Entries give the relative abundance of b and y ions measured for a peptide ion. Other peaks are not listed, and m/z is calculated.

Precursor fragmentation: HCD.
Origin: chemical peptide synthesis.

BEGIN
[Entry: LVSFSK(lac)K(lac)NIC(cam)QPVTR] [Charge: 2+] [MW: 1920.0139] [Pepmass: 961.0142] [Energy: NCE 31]
* 175.119   28.3 <y1>
* 213.160   36.2 <b2>
* 276.167   23.3 <y2>
* 300.192   20.3 <b3>
* 375.235   7.2 <y3>
* 447.260   2.8 <b4>
* 472.288   100.0 <y4>
* 534.292   2.9 <b5>
* 600.346   27.9 <y5>
* 734.408   4.2 <b6>
* 873.958   2.1 <b14++>
* 934.524   3.1 <b7>
* 987.504   0.4 <y8>
* 1048.567   4.4 <b8>
* 1161.651   3.8 <b9>
* 1321.682   0.9 <b10>
END

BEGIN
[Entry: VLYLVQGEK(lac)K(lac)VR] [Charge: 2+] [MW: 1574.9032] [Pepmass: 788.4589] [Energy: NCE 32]
* 175.119   50.3 <y1>
* 213.160   68.5 <b2>
* 274.187   12.6 <y2>
* 376.223   76.1 <b3>
* 474.303   21.2 <y3>
* 489.307   23.8 <b4>
* 494.775   4.1 <y7++>
* 544.309   7.5 <y8++>
* 588.376   2.7 <b5>
* 674.420   16.0 <y4>
* 682.383   0.4 <y10++>
* 773.456   0.9 <b7>
* 803.462   1.6 <y5>
* 988.542   100.0 <y7>
* 1087.611   52.2 <y8>
* 1200.695   29.1 <y9>
* 1363.758   13.2 <y10>
* 1401.799   0.7 <b11>
END

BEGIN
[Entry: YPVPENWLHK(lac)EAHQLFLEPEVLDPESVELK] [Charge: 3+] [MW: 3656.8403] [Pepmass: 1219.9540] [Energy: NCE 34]
* 147.113   9.8 <y1>
* 260.197   15.4 <y2>
* 261.123   58.5 <b2>
* 360.192   16.8 <b3>
* 389.239   5.4 <y3>
* 575.340   15.4 <y5>
* 801.435   100.0 <y7>
* 837.407   6.1 <b13++>
* 901.436   20.3 <b14++>
* 916.462   14.0 <y8>
* 957.979   13.3 <b15++>
* 1029.546   10.7 <y9>
* 1031.513   8.9 <b16++>
* 1128.615   3.5 <y10>
* 1136.552   6.6 <b9>
* 1152.576   10.6 <b18++>
* 1354.710   36.6 <y12>
* 1465.711   10.2 <b11>
* 1483.753   4.5 <y13>
* 1536.748   5.9 <b12>
* 1596.837   8.4 <y14>
END

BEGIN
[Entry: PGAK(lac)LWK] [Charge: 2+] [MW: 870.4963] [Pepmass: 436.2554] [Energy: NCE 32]
* 147.113   100.0 <y1>
* 155.081   31.2 <b2>
* 226.119   16.6 <b3>
* 333.192   18.5 <y2>
* 363.203   13.6 <b6++>
* 387.729   2.8 <y6++>
* 426.235   71.0 <b4>
* 446.276   18.3 <y3>
* 539.319   60.0 <b5>
* 646.392   31.9 <y4>
* 717.429   38.3 <y5>
* 725.398   16.8 <b6>
* 774.451   89.9 <y6>
END

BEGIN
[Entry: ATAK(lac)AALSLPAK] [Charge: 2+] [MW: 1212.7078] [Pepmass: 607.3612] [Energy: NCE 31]
* 147.113   40.5 <y1>
* 173.092   27.7 <b2>
* 218.150   20.3 <y2>
* 244.129   9.1 <b3>
* 315.203   100.0 <y3>
* 350.224   1.1 <y7++>
* 428.287   25.6 <y4>
* 444.245   14.6 <b4>
* 450.263   1.7 <b9++>
* 485.800   8.7 <y9++>
* 515.319   29.1 <y5>
* 521.319   1.7 <y10++>
* 586.320   7.7 <b6>
* 628.403   12.3 <y6>
* 699.440   48.7 <y7>
* 770.477   85.8 <y8>
* 970.593   14.3 <y9>
* 1041.630   12.8 <y10>
END